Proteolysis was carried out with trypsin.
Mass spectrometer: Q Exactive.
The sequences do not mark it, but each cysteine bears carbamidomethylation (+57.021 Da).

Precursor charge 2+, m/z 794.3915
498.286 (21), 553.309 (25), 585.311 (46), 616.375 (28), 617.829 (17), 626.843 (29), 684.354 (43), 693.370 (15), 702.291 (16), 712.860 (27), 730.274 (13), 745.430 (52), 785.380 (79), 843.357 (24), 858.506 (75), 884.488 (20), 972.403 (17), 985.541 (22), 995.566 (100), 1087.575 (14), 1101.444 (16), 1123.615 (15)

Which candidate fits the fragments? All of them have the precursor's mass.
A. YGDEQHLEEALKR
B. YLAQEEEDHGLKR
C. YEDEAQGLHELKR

A fits best.

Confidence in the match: confident
Fragment annotation: 995.566 -> y8, 785.380 -> precursor-H2O++, 858.506 -> y7, 745.430 -> y6, 684.354 -> y11++, 626.843 -> y10++, 616.375 -> y5, 712.860 -> y12++, 553.309 -> y9-H2O++, 843.357 -> b7, 498.286 -> y8++, 617.829 -> y10-H2O++, 972.403 -> b8, 1101.444 -> b9, 1123.615 -> y9, 730.274 -> b6